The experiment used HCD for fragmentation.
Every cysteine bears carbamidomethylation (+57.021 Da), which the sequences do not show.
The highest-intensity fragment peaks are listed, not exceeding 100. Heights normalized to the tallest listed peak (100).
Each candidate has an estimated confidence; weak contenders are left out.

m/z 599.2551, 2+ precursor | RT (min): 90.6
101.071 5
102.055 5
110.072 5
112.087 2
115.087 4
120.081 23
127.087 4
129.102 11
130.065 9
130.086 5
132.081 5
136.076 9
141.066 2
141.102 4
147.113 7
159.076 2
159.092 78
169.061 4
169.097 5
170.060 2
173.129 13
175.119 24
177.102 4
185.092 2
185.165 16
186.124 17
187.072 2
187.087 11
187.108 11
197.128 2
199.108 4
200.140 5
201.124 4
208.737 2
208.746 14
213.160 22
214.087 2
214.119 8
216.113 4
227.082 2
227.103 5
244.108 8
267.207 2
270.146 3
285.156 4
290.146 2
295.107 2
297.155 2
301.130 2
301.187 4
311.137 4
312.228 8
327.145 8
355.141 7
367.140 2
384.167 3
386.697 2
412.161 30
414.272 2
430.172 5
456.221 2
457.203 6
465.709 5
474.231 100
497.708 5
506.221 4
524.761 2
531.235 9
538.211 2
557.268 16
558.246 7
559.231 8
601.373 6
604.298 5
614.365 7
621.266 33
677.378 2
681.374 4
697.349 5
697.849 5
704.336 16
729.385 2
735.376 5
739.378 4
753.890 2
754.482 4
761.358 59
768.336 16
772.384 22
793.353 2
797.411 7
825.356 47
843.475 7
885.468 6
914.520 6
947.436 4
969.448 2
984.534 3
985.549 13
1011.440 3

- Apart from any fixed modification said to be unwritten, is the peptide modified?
  Yes, it is modified: oxidation on M6.

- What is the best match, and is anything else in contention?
  EGWGFM(ox)PSDR - very high, 99%

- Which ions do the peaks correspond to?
  y4	474.23
Imm-W	159.09
y7-CH4SO	761.36
y7	825.36
y5	621.27
b4-H2O	412.16
y1	175.12
Imm-F	120.08
y5-CH4SO	557.27
y6-CH4SO	704.34
y6	768.34
internal GW	244.11
b5-H2O	559.23
b3-H2O	355.14
y4-NH3	457.20
a1	102.06
y8-NH3^2	497.71
b4	430.17
y8-CH4SO	947.44
b2-H2O	169.06
internal GW-CO	216.11
y8^2	506.22
y5^2	311.14
y8	1011.44
y4-H2O	456.22
y2	290.15
Imm-R-NH3	112.09
b2	187.07
a2	159.08
internal GWG	301.13
internal PS	185.09
internal WGFM(ox)	538.21

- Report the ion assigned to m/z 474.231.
  You are looking at y4 at m/z 474.231, which corresponds to the last 4 residues (PSDR), charge 1+.

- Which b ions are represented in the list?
  b2 and b4.